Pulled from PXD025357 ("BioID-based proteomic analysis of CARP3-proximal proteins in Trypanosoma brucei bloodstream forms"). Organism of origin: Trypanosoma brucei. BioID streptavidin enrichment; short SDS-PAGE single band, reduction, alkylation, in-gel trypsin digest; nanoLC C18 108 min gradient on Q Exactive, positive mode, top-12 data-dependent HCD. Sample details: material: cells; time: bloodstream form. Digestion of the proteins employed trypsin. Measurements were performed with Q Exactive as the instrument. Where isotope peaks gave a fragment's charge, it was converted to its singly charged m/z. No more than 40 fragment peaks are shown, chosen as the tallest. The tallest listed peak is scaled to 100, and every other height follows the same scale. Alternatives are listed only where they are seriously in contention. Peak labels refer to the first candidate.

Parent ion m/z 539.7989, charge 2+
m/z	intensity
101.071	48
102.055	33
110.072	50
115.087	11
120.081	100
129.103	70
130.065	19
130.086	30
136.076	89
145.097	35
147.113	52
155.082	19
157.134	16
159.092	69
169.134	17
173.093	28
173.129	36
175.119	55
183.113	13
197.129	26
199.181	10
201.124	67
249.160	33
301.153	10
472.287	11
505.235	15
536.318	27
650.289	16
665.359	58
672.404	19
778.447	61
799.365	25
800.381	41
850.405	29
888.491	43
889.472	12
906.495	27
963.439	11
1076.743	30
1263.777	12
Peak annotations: 120.081 F immonium, 778.447 y6, 665.359 y5, 175.119 y1, 101.071 Q immonium, 888.491 y7-H2O, 145.097 a2, 102.055 E immonium, 173.093 b2, 536.318 y4, 906.495 y7, 155.082 b2-H2O, 889.472 y7-NH3, 301.153 b3
Possible identities:
  TAQLEFTLR | 0.99
Theoretical neutral mass: 1077.5819 Da
From protein: WASH complex subunit strumpellin (Tb11.22.0010, Q386S7)
Organism: Trypanosoma brucei
Stretches of unproven order: T1-A2, F6-L8